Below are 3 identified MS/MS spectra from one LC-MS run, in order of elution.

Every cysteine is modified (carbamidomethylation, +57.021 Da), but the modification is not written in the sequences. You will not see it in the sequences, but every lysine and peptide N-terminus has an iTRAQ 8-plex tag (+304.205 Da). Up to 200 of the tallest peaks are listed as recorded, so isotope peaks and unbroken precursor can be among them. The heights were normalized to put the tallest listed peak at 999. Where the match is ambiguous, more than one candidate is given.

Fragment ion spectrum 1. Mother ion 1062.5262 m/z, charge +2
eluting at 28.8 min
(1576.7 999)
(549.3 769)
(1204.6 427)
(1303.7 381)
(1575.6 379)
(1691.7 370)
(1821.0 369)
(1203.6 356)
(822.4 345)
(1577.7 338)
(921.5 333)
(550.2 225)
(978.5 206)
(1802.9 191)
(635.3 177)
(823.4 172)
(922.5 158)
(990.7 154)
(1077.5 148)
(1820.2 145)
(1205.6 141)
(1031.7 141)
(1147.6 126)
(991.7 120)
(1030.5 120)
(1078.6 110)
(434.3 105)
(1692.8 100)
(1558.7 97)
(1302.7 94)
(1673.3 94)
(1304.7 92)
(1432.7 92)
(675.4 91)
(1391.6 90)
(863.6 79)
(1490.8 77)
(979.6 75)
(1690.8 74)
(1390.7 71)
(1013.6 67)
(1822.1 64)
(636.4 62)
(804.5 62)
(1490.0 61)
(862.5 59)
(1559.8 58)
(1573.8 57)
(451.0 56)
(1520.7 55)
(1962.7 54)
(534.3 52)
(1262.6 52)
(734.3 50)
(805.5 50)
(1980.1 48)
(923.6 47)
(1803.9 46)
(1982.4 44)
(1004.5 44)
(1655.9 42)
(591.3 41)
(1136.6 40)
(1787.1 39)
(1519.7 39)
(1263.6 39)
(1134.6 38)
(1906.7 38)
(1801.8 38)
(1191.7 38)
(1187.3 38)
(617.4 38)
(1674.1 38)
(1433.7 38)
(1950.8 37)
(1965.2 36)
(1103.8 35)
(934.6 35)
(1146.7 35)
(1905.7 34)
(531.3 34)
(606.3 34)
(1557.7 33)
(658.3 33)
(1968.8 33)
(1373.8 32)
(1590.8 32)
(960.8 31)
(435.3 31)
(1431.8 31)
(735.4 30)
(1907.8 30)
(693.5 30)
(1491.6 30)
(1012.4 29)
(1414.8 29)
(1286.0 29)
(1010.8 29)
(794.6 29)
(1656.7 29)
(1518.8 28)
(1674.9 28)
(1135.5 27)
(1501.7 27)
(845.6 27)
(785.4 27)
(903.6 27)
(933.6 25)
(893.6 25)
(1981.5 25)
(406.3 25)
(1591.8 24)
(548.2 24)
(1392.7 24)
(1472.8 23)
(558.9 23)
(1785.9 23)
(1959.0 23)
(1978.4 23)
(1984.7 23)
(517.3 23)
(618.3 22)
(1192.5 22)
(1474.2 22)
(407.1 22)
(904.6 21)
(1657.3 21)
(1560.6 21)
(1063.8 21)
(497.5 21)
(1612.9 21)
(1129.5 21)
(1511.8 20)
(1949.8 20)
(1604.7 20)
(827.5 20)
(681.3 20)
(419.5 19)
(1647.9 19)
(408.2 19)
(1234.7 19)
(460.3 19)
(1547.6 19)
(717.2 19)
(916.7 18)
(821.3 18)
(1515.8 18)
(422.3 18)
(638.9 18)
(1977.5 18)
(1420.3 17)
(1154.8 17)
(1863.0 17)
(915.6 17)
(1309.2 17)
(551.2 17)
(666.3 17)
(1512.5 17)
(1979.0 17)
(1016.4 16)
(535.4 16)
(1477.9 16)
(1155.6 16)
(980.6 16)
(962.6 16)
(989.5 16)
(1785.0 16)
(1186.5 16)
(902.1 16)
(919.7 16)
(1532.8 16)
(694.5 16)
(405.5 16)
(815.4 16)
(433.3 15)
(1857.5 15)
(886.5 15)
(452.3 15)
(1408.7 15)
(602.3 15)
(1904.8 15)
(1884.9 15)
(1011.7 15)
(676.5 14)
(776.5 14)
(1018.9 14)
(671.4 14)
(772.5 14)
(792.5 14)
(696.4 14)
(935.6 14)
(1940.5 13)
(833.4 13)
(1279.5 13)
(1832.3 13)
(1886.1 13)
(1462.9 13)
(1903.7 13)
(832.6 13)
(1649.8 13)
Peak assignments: 549.3 b2+, 1575.6 y17+, 1203.6 y13+, 822.4 b5+, 921.5 b6+, 550.2 b2+ iso1, 978.5 b7+, 635.3 y6+, 823.4 b5+ iso1, 922.5 b6+ iso1, 990.7 y10+, 1077.5 b8+, 991.7 y10+ iso1, 1030.5 y11-NH3+, 1078.6 b8+ iso1, 434.3 b1+, 1558.7 y17-NH3+, 1302.7 y14+, 675.4 b4-H2O+, 979.6 b7+ iso1, 1690.8 y18+, 1390.7 b12+, 636.4 y6+ iso1, 804.5 b5-H2O+, 862.5 y8+, 1559.8 y17-NH3+ iso1, 1573.8 b14-NH3+, 534.3 y5+, 1262.6 b11+, 734.3 y7+, 1263.6 b11+ iso1, 1134.6 b9+, 1191.7 b10+, 617.4 y6-H2O+, 531.3 b2-H2O+, 606.3 b3+, 1557.7 y17-H2O+, 1590.8 b14+, 435.3 b1+ iso1, 1431.8 y15+, 735.4 y7+ iso1, 1414.8 y15-NH3+, 1518.8 y16+, 1135.5 b9+ iso1, 1501.7 y16-NH3+, 406.3 a1+, 1591.8 b14+ iso1, 1472.8 b13-NH3+, 517.3 y5-NH3+, 1192.5 b10+ iso1, 1129.5 y12-NH3+, 535.4 y5+ iso1, 676.5 b4-H2O+ iso1
What it could be:
- EDGSEVGVGGAQVTGSNTR - confident
Formula: C78[13C]7H142N27[15N]O35
Precursor error: -0.9 ppm
Intensity explained: 42%
Bonds covered: 14 of 18
Order not fixed by the main ion series: G15-R19

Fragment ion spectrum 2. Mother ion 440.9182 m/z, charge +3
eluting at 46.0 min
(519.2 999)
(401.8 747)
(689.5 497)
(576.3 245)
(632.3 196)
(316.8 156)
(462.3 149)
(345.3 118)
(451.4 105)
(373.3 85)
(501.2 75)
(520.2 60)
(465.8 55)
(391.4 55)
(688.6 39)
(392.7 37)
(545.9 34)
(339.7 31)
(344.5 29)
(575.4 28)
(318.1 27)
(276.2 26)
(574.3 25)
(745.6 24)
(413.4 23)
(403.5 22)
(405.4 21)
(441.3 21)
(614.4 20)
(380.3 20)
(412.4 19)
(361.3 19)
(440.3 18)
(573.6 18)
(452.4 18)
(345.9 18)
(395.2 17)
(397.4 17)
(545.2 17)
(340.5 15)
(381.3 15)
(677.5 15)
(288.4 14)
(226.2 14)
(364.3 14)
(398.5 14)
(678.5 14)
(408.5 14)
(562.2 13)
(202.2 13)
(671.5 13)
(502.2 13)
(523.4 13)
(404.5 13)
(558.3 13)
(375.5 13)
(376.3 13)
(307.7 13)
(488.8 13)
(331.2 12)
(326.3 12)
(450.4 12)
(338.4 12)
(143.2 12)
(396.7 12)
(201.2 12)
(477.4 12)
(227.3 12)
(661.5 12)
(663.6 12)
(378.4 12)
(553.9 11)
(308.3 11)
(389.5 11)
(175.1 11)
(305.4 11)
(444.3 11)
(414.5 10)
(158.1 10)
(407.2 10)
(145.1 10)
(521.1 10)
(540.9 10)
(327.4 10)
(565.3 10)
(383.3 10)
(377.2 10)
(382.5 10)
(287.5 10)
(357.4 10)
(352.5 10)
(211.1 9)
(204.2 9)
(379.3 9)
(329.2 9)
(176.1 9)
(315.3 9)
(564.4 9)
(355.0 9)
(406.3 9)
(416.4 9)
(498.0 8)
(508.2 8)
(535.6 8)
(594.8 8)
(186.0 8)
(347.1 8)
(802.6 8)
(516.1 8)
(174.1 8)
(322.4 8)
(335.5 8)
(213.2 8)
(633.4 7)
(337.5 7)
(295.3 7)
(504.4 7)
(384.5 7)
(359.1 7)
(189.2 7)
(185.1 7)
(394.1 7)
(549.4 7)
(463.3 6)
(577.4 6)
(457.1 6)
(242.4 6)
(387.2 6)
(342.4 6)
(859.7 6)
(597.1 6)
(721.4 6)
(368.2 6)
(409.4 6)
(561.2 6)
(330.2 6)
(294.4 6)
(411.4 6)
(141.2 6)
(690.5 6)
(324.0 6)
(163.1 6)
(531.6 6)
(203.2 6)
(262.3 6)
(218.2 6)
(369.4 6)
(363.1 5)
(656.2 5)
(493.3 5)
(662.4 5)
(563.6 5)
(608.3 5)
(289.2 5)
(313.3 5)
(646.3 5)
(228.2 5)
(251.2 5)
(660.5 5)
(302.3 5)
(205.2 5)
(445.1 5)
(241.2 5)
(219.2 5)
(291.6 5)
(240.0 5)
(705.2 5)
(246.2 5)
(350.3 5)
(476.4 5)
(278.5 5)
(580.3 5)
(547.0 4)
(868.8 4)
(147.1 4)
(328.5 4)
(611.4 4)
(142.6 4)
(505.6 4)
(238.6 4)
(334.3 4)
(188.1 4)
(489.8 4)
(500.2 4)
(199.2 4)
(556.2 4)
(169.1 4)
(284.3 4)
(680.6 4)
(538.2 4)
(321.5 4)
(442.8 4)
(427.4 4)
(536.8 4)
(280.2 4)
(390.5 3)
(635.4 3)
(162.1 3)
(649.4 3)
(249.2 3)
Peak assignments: 519.2 y5+, 401.8 b5++, 689.5 b4+, 576.3 b3+, 632.3 y6+, 316.8 y6++, 462.3 y4+, 345.3 b4++, 451.4 y9++, 373.3 y7++ or y3-H2O+, 501.2 y5-H2O+, 520.2 y5+ iso1, 465.8 b7++, 391.4 y3+, 276.2 y2+, 745.6 y7+, 614.4 y6-H2O+, 502.2 y5-H2O+ iso1, 633.4 y6+ iso1, 463.3 y4+ iso1, 577.4 b3+ iso1, 690.5 b4+ iso1
What it could be:
- DGVILGADTR - confident
Formula: C49[13C]7H97N16[15N]O19
Precursor error: -1.8 ppm
Intensity explained: 68%
Bonds covered: 7 of 9
Order not fixed by the main ion series: G2-V3, T9-R10

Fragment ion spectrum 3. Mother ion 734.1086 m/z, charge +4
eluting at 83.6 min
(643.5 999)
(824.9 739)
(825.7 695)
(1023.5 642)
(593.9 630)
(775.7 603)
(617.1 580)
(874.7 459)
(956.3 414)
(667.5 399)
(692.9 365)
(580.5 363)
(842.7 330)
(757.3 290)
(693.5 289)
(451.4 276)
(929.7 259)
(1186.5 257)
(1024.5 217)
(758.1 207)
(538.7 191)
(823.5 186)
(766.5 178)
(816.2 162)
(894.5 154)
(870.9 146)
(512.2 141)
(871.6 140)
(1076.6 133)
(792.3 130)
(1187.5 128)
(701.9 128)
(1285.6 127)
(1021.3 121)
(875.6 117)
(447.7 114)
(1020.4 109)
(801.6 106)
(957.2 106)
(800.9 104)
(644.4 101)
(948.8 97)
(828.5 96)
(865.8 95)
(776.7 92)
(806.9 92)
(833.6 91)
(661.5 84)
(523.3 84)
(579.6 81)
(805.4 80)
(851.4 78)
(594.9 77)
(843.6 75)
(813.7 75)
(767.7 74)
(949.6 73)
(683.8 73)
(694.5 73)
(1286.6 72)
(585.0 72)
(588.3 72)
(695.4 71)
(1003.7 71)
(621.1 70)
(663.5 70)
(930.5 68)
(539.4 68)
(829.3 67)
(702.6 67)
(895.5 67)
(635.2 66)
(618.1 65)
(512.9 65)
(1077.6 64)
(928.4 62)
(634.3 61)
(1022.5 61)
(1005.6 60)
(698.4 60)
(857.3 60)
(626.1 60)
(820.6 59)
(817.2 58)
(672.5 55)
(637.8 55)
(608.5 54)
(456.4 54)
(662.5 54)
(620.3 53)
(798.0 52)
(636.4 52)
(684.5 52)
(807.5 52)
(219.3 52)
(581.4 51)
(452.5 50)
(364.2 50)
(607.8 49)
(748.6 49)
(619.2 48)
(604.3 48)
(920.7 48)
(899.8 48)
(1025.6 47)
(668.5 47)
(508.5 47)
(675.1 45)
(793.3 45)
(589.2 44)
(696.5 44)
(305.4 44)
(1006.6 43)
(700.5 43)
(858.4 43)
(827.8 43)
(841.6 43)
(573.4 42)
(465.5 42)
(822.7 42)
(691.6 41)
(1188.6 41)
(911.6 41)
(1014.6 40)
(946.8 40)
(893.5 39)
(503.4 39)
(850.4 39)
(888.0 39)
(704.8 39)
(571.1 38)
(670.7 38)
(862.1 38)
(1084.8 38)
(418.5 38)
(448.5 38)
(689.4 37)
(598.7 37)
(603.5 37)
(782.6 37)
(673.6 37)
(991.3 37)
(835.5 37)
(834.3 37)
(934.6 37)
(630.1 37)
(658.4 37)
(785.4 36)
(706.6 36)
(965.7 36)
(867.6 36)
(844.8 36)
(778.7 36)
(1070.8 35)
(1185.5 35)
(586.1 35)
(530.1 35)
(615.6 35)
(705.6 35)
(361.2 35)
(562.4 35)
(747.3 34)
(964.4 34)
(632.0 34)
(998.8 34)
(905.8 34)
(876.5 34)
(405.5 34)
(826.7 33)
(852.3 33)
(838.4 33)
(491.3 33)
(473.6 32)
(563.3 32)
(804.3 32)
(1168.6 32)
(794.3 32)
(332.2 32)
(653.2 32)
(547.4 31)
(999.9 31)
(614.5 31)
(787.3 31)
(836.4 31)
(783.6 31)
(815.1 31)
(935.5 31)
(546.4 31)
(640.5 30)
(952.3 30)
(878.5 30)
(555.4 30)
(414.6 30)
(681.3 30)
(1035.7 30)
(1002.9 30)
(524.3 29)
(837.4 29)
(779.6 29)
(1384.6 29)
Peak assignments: 775.7 y11++, 617.1 y8++, 667.5 y9++, 692.9 b10++, 580.5 y2+, 842.7 b13-H2O++, 757.3 b11++, 451.4 y1+, 929.7 y5+ or b15++, 766.5 y11-H2O++, 1076.6 y6+, 800.9 b12++, 828.5 y4+, 663.5 b3+, 1077.6 y6+ iso1, 581.4 y2+ iso1, 452.5 y1+ iso1
What it could be:
- WGDAGAEYVMESTGVFTTM(+15.99)EK - confident
Formula: C115[13C]14H197N29[15N]2O42S2
Precursor error: -1.1 ppm
Intensity explained: 22%
Bonds covered: 9 of 20
Order not fixed by the main ion series: W1-D3, A4-M10, G14-V15, F16-T17, T18-M19

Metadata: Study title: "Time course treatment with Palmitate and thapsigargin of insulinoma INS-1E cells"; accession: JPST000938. The specimen is from Rattus rattus. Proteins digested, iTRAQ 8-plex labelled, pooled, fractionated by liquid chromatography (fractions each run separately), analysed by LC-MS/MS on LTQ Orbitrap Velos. Conditions of this sample: material: INS-1E insulinoma cells; strain: INS-1E. The digesting enzyme was trypsin. The instrument was LTQ Orbitrap Velos, and the fragmentation method was CID. Fragment m/z values are accurate only to about 0.5.